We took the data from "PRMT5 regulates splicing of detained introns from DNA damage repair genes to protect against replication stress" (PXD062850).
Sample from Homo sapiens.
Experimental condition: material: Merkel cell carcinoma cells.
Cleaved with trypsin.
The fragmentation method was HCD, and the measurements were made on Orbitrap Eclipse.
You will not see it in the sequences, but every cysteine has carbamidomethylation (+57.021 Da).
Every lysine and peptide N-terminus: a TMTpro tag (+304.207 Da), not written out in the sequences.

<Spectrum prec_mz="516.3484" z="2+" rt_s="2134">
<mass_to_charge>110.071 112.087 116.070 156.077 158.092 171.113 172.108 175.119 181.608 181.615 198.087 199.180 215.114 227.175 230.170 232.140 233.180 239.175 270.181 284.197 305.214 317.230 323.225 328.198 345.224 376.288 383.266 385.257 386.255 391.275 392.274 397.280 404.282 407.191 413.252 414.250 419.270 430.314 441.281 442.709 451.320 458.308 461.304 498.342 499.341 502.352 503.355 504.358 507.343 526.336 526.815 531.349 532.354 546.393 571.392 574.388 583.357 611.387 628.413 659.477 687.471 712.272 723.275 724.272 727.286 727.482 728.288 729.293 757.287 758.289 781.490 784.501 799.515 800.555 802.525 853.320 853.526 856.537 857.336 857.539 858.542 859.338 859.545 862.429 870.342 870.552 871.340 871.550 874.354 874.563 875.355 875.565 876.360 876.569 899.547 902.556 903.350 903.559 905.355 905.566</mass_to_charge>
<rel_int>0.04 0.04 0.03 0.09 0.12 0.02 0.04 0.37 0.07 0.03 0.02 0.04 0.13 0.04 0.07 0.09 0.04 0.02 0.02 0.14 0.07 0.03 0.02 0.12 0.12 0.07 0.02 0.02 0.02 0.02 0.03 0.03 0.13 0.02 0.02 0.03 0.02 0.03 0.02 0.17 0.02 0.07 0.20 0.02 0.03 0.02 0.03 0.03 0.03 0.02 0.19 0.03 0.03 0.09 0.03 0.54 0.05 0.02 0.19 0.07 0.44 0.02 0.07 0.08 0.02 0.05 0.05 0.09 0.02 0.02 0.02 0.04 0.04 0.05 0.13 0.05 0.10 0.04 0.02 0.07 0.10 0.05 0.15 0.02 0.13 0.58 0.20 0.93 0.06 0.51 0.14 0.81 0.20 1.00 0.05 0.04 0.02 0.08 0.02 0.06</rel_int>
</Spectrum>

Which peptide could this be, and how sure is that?
VGLIIGR - 95%

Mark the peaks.
y(1)+ 175.119
y(2)+ 232.140
y(3)+ 345.224
y(4)+ 458.308
y(5)+ 571.392
y(6)+ 628.413
b(1)+ 404.282
b(2)+ 461.304
b(3)+ 574.388
b(4)+ 687.471
b(5)+ 800.555
y(1)-NH3+ 158.092
y(2)-NH3+ 215.114
y(3)-NH3+ 328.198
y(4)-NH3+ 441.281
y(6)-NH3+ 611.387
a(1)+ 376.288
a(3)+ 546.393
a(4)+ 659.477
parent-H2O++ 507.343
internal GLI 284.197
internal GLII 397.280
imm(R-NH3) 112.087
whole tag 305.214